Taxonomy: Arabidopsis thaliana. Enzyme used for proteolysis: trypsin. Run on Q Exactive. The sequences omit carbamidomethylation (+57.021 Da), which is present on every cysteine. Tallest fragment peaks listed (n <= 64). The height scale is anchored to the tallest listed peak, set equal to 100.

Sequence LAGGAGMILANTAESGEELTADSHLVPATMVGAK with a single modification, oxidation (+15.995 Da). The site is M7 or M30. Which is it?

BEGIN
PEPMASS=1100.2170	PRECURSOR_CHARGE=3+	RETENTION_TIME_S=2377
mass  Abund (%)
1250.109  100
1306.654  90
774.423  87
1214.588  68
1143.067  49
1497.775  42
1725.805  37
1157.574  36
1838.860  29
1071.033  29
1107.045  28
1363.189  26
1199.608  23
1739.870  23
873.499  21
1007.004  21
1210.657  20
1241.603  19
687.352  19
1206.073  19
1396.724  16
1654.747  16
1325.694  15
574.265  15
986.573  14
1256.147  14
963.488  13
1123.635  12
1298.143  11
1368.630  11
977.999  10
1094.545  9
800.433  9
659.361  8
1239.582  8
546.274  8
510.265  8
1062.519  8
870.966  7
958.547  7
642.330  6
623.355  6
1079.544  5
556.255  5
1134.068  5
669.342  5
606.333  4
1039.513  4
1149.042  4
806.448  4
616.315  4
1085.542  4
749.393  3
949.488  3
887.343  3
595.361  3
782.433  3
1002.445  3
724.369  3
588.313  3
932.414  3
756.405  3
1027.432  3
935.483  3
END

Localized to M7: LAGGAGM[Oxidation]ILANTAESGEELTADSHLVPATMVGAK. On the basis of y8+ at 774.423, y25++ at 1250.109 and y26++ at 1306.654, the site that fits is M7, not M30.

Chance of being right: 99%
Fragment annotation: 510.265: b7-CH4SO+, 546.274: a7+, 556.255: b7-H2O+, 574.265: b7+, 588.313: y6-H2O+, 606.333: y6+, 623.355: b8-CH4SO+, 659.361: y7-H2O+, 669.342: b8-H2O+, 687.352: b8+, 749.393: y15++, 756.405: y8-H2O+, 774.423: y8+, 782.433: b9-H2O+, 800.433: b9+, 873.499: y9+, 963.488: y19++, 986.573: y10+, 1007.004: y20++, 1062.519: y21-H2O++, 1094.545: p-NH3+++, 1107.045: y22++, 1123.635: y11+, 1149.042: y23-NH3++, 1157.574: y23++, 1206.073: y24-NH3++, 1210.657: y12+, 1214.588: y24++, 1241.603: y25-NH3++, 1250.109: y25++, 1298.143: y26-NH3++, 1306.654: y26++, 1325.694: y13+, 1363.189: y27++, 1396.724: y14+, 1497.775: y15+